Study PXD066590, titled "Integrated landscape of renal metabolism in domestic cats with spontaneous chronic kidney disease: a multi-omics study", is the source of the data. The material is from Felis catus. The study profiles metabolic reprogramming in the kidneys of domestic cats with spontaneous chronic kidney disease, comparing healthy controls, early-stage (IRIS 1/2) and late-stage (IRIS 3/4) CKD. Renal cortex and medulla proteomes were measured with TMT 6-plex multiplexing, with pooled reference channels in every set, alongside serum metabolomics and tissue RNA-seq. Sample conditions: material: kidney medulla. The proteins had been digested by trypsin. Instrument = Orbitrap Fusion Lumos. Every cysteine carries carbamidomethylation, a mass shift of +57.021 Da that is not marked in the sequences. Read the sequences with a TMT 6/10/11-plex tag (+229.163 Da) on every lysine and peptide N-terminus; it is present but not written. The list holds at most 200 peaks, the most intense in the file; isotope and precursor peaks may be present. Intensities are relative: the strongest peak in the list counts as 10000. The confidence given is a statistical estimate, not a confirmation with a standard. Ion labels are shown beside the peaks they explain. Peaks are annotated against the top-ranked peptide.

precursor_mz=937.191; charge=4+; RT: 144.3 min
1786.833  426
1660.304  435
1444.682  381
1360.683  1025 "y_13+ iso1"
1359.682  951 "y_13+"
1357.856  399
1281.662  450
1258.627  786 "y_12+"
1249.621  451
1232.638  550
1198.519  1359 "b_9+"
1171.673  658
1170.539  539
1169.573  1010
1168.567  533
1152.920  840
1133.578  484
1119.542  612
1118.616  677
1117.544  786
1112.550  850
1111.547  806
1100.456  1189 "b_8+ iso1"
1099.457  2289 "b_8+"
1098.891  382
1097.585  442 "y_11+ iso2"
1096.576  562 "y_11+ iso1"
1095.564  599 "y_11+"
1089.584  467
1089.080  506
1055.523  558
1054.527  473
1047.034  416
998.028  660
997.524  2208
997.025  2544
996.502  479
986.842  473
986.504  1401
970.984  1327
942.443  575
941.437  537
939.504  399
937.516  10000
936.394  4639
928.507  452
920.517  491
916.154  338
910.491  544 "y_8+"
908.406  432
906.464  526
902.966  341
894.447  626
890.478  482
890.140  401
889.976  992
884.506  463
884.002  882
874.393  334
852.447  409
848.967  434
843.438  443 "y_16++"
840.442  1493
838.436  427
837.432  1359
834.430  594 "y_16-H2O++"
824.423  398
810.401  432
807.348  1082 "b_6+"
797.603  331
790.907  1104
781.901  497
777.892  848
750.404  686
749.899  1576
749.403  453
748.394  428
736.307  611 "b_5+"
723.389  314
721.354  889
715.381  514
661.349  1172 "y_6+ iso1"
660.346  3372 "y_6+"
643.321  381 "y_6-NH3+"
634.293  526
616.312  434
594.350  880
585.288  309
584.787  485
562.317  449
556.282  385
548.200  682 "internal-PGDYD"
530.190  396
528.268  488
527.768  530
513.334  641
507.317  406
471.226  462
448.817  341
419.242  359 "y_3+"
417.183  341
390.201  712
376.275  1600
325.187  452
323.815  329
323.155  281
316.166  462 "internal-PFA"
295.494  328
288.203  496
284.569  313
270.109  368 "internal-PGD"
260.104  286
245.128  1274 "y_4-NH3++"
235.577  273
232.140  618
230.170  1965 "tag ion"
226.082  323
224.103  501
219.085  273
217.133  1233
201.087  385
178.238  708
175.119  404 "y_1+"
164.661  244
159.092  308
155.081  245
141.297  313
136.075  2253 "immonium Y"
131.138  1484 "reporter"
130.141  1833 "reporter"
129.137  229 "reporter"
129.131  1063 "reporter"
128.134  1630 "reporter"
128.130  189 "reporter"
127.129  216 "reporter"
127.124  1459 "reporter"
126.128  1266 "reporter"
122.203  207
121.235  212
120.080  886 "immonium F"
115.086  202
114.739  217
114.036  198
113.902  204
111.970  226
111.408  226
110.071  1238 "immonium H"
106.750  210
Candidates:
- DGSCSAEYVPFAPGDYDVNITYGGAHIPGSPFR, probability 90%
Modifications: only the fixed ones
Molecular formula: C165[13C]4H242N41[15N]O53S
Theoretical neutral mass: 3744.7358 Da
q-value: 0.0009
Precursor neutral mass: 3744.735 Da
Stretches of unproven order: D1-S5, E7-Y8, P10-D17, V18-I20, G23-A25, H26-I27, P28-S30, P31-F32